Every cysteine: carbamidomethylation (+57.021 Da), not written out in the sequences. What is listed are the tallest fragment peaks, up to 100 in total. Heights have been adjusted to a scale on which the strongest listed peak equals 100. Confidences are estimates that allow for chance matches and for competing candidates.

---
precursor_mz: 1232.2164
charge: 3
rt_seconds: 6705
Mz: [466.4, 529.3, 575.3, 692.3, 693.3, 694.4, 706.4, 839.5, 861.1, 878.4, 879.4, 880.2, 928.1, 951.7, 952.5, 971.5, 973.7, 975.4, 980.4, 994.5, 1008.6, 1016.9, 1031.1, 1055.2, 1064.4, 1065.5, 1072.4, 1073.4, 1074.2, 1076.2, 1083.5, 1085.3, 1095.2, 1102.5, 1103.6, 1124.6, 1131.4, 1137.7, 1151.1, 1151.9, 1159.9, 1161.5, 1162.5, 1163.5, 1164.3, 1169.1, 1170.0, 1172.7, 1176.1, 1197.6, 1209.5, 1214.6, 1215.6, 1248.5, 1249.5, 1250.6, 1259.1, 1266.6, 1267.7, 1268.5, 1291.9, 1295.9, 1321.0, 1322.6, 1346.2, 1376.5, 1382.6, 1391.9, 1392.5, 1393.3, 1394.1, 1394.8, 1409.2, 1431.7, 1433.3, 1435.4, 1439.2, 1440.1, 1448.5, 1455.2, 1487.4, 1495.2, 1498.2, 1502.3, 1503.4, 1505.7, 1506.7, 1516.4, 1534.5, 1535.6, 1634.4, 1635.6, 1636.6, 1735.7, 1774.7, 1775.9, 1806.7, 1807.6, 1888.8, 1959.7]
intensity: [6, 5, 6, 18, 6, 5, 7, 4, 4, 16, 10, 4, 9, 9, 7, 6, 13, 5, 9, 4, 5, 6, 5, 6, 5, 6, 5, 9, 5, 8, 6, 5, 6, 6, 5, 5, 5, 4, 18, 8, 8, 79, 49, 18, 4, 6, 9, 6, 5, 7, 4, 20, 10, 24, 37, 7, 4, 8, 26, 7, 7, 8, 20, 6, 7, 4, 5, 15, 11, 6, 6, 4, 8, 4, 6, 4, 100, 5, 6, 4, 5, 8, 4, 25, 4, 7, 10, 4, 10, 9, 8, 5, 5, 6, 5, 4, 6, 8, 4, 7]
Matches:
1. ADDKVYPGEQ[Deamidated]YTYMLLATEEQSPGEGDGNCVTR (prob. 0.70)
Observed mass: 3693.627 Da
Fragment matches: 529.3 [b5], 692.3 [b6], 693.3 [b6 isotope], 706.4 [y6], 878.4 [y8], 879.4 [y8 isotope], 975.4 [b9], 980.4 [b17++], 1016.9 [y19++], 1031.1 [b18++], 1064.4 [y10], 1073.4 [y20-H2O++], 1151.1 [b20-H2O++], 1161.5 [y11], 1162.5 [y11 isotope], 1214.6 [y22++], 1248.5 [y12], 1249.5 [b11-H2O], 1267.7 [b22++], 1376.5 [y13], 1409.2 [b25++], 1495.2 [b27++], 1502.3 [y27++], 1505.7 [y14], 1735.7 [y16], 1806.7 [y17], 1807.6 [y17 isotope], 1888.8 [b16]

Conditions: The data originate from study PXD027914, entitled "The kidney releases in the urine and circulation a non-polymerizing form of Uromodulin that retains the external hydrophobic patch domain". Taxon: Homo sapiens. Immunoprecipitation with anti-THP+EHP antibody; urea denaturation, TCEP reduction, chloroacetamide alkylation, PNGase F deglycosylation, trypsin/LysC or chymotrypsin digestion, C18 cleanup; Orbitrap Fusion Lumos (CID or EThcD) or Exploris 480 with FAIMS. Sample details: method: Orbitrap Fusion Lumos, trypsin digest, CID. The peptides result from digestion with trypsin. Fragmentation | CID. Fragment tolerance: 0.5 m/z.